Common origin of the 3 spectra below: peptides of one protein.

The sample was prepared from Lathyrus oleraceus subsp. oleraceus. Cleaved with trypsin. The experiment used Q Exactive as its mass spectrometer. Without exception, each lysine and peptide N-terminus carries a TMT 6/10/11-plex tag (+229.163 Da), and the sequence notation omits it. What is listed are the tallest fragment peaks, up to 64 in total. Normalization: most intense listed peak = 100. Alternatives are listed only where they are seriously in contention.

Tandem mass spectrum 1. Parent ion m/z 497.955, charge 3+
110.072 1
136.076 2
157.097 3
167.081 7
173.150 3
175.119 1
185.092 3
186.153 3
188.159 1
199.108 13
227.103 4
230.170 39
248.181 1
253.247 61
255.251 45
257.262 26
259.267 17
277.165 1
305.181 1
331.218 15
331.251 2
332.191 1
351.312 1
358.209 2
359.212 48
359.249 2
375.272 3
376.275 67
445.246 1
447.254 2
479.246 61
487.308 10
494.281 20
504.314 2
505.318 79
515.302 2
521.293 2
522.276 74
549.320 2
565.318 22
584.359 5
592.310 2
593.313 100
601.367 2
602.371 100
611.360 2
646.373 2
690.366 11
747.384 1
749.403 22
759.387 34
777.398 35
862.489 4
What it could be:
1) EYAPSIPEK 99%
Ions assigned:
ion	m/z
y1	376.275
y2	505.318
y3	602.371
b1	359.212
b2	522.276
b3	593.313
b4	690.366
b5	777.398
y1-NH3	359.249
y2-H2O	487.308
y3-H2O	584.359
b5-H2O	759.387
a1	331.218
a2	494.281
a3	565.318
a5	749.403
PS-CO internal	157.097
PS-H2O internal	167.081
PS internal	185.092
PE-CO internal	199.108
PE internal	227.103
imm Y	136.076
tag ion	230.170

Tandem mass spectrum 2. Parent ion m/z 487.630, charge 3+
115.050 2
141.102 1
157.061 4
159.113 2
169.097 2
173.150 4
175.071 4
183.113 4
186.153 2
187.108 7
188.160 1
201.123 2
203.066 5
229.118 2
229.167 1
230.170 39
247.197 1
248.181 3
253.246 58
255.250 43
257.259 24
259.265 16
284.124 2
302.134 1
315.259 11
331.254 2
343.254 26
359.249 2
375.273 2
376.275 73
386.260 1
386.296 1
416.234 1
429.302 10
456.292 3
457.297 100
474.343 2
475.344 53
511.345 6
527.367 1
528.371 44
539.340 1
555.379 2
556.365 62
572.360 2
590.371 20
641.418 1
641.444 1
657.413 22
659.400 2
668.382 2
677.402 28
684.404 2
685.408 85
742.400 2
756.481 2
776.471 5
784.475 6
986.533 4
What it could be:
1) LNVEVSDVK 99%
Ions assigned:
ion	m/z
y1	376.275
y2	475.344
y3	590.371
y4	677.402
y5	776.471
b1	343.254
b2	457.297
b3	556.365
b4	685.408
b5	784.475
b7	986.533
y1-NH3	359.249
y3-H2O	572.360
b3-NH3	539.340
b4-NH3	668.382
a1	315.259
a2	429.302
a3	528.371
a4	657.413
a5	756.481
VS-CO internal	159.113
VS-H2O internal	169.097
SD-CO internal	175.071
VS internal	187.108
VE-CO internal	201.123
SD internal	203.066
VE internal	229.118
VSD-H2O internal	284.124
VSD internal	302.134
tag ion	230.170

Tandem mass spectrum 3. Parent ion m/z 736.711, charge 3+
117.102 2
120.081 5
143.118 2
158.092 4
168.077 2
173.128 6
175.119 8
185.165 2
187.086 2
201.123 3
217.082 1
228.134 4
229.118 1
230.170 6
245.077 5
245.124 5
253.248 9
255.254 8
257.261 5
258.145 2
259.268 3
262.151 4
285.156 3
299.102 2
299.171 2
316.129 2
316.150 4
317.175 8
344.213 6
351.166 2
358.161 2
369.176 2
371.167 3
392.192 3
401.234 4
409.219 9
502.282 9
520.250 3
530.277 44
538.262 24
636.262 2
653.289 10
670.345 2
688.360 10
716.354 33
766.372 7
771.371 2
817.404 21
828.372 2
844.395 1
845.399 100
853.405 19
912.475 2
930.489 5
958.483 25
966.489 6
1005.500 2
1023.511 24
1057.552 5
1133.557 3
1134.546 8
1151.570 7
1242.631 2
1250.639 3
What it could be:
1) NGEWEIVQGLSIDEFSR 99%
Ions assigned:
ion	m/z
y1	175.119
y2	262.151
y3	409.219
y4	538.262
y5	653.289
y6	766.372
y7	853.405
y8	966.489
y9	1023.511
y10	1151.570
y11	1250.639
b1	344.213
b2	401.234
b3	530.277
b4	716.354
b5	845.399
b6	958.483
b7	1057.552
b9	1242.631
y1-NH3	158.092
y2-NH3	245.124
y3-NH3	392.192
y4-H2O	520.250
y5-NH3	636.262
y9-H2O	1005.500
y10-H2O	1133.557
y10-NH3	1134.546
b5-NH3	828.372
a3	502.282
a4	688.360
a5	817.404
a6	930.489
LS-CO internal	173.128
LS internal	201.123
DE-CO internal	217.082
VQ internal	228.134
ID internal	229.118
DE internal	245.077
GLS internal	258.145
VQG internal	285.156
QGL internal	299.171
EW internal	316.129
SID internal	316.150
IDE internal	358.161
imm F	120.081
tag ion	230.170

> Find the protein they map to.
Malate dehydrogenase (KIW84_063608, A0A9D5A7Y5, Pisum sativum).

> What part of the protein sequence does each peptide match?
EYAPSIPEK (143-151), LNVEVSDVK (172-180), NGEWEIVQGLSIDEFSR (294-310).

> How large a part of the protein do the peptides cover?
The protein has 332 residues and they cover 35 of them (11%).